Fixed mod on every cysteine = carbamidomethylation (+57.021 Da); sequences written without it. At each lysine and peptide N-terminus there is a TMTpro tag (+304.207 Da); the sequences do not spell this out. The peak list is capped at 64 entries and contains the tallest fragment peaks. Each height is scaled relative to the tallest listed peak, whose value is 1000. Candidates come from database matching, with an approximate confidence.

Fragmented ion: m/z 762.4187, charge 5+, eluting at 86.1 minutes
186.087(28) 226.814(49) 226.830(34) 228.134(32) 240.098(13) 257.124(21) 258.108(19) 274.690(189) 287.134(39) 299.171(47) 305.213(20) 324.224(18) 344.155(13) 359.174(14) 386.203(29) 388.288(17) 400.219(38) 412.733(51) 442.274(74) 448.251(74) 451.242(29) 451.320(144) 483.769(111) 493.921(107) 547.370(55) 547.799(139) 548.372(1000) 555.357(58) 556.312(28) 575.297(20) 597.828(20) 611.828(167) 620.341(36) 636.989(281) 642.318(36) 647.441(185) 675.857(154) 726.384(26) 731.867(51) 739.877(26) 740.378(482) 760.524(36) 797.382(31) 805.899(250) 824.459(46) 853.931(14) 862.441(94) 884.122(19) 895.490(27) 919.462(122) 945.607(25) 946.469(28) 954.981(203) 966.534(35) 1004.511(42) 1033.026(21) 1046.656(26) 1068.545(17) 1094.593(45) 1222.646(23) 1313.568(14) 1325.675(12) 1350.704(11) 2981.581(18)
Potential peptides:
- HIGPDAAQQQEMLNAVGAQSLNALTGQIVPK | 99%
Modifications: only the fixed ones; Elemental formula: C153[13C]14H277N43[15N]4O51S; Mass error: -0.7 ppm; Matched intensity: 84%; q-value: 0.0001; Precursor neutral mass: 3807.057 Da; Order not shown by the fragments: G3-D5, Q19-L24, G26-Q27
Annotated peaks: 548.37 y2, 740.38 b11++, 805.90 b12++, 954.98 b15++, 274.69 y2++, 647.44 y3, 611.83 b9++, 675.86 b10++, 451.32 y1, 547.80 b8++, 919.46 b14++, 483.77 b7++, 862.44 b13++, 442.27 b1, 448.25 b6++, 555.36 b2, 412.73 b5++, 731.87 b11-NH3++, 299.17 int(LNA), 824.46 b5, 1094.59 b8, 1004.51 b16++, 287.13 int(AQS), 400.22 int(AQSL), 760.52 y4, 966.53 b7, 228.13 int(LN), 797.38 b12-NH3++, 386.20 int(SLNA), 946.47 b15-NH3++, 186.09 int(NA), 895.49 b6, 1046.66 y7, 945.61 y6, 1222.65 b9, 1033.03 b17++, 257.12 int(QQ), 305.21 whole tag, 258.11 int(QE), 324.22 y3++, 1068.55 b18++, 853.93 b13-NH3++, 359.17 int(MLN), 344.16 int(GAQS), 240.10 int(QE-H2O), 1350.70 b10

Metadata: The enzyme used for digestion was trypsin. The instrument was Orbitrap Fusion Lumos.